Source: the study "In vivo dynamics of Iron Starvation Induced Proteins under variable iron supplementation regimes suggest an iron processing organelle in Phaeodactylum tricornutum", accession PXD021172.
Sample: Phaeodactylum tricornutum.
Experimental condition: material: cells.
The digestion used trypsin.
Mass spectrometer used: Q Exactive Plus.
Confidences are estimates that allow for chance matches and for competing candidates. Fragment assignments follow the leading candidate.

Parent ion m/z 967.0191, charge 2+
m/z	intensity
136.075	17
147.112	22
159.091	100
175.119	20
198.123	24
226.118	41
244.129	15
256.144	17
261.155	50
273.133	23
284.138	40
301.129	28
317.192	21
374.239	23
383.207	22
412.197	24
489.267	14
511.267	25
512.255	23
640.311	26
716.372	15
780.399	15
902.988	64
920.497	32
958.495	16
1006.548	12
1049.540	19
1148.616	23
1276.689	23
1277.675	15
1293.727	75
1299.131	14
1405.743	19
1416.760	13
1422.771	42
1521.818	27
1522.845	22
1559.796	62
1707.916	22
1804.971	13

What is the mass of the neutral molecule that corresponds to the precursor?
M = (m/z − 1.00728) × 2 = 1932.024 Da.

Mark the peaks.
147.112 y1 | 261.155 y2 | 374.239 y3 | 489.267 y4 | 1293.727 y12 | 1422.771 y13 | 1707.916 y15 | 1804.971 y16 | 902.988 y16^2+ | 226.118 b2 | 412.197 b3 | 511.267 b4 | 640.311 b5 | 1006.548 b8 | 1559.796 b14 | 780.399 b14^2+ | 244.129 y2-17 | 1276.689 y12-17 | 1405.743 y13-17 | 198.123 a2 | 256.144 int(PW-28) | 284.138 int(PW) | 383.207 int(PWV) | 159.091 immonium W

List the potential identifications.
[+57.0215]-APWVEPLRGPNGLDINK, high

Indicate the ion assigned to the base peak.
mz=159.091; ion=immonium W; description=the immonium ion of tryptophan

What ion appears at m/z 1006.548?
Assignment for m/z 1006.548: b8, i.e. the first 8 residues (APWVEPLR), charge 1+.